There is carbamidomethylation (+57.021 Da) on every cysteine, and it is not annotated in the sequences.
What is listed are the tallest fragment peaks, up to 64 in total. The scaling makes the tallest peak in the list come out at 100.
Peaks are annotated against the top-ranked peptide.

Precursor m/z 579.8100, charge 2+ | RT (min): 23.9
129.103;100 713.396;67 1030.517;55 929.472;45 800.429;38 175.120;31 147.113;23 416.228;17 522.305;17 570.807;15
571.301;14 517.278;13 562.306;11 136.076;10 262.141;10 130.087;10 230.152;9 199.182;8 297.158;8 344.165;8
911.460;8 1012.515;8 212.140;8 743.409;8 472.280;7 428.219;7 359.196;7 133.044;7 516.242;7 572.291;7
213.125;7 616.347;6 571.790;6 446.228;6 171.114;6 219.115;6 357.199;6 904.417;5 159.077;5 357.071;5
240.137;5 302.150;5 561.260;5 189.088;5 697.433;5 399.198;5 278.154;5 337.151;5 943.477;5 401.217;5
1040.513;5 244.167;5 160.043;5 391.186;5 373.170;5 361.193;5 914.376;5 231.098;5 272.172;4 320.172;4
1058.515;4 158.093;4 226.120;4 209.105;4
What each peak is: 175.12 = y1 +R; 416.23 = y4 +PSG; 517.28 = y5 +T; 616.35 = y6 +V; 713.40 = y7 +P; 357.20 = y7^2; 800.43 = y8 +S; 929.47 = y9 +E; 1030.52 = y10 +T; 230.15 = b2 +KT; 359.20 = b3 +E; 446.23 = b4 +S; 158.09 = y1-NH3; 302.15 = y3-NH3; 399.20 = y4-NH3; 911.46 = y9-H2O; 1012.52 = y10-H2O; 212.14 = b2-H2O; 213.13 = b2-NH3; 428.22 = b4-H2O; 570.81 = precursor-H2O^2; 571.30 = precursor-NH3^2; 231.10 = int TE
Suggested sequence: KTESPVTPSGR
Assignment confidence: confident
Chemical formula: C48H83N15O18
Precursor error: +1.2 ppm
Share of listed intensity explained: 51%
Bond coverage: 8 of 10
Observed mass: 1157.605 Da
Order not fixed by the main ion series: P8-G10

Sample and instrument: The biological source of the sample is Bombyx mori. Conditions of this sample: material: whole animal; time: pupa, day 3 post-pupation; stage: pupa. Protein cleavage by trypsin. Setup: Orbitrap Exploris 480, HCD.